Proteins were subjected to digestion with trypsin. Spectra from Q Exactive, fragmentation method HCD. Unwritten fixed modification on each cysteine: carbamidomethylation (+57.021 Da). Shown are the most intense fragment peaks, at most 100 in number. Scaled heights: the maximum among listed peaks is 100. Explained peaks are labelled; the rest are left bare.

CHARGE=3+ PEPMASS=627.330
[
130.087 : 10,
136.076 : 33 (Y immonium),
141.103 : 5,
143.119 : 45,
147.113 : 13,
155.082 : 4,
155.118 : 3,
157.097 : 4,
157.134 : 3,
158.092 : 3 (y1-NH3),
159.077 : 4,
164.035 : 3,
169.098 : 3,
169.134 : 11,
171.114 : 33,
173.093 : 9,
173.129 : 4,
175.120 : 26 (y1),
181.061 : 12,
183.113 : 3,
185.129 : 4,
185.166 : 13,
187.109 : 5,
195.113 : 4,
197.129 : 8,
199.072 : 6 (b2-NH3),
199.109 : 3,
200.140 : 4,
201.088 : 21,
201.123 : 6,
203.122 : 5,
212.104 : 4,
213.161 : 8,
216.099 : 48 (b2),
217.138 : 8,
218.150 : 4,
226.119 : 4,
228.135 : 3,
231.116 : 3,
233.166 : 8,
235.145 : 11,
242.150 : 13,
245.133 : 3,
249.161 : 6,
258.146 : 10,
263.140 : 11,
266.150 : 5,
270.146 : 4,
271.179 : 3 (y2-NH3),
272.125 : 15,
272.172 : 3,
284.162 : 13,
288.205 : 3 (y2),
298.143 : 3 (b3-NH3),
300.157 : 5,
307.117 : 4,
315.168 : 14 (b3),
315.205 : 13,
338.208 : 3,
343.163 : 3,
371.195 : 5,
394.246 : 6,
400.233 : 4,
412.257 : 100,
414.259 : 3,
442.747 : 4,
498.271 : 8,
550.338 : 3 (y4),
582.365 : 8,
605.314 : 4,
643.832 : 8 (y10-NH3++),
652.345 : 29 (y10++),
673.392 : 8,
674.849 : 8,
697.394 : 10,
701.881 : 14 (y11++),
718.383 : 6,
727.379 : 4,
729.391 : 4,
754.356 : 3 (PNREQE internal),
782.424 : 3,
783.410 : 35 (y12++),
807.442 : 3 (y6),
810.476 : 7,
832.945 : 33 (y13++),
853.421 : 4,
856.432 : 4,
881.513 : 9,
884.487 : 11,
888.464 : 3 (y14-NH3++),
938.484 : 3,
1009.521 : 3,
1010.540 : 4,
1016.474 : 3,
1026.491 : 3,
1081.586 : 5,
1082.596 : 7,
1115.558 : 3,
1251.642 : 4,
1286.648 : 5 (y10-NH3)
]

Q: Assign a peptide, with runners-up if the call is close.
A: SQVYVPNREQEVYLR, very high
Probable co-eluting peptide: AVAEALDGLPPAK (2+, m/z 626.35): 147.113 = y1, 171.114 = b2, 218.150 = y2, 242.150 = b3, 315.205 = y3, 371.195 = b4, 412.257 = y4, 582.365 = y6, 697.394 = y7, 810.476 = y8, 881.513 = y9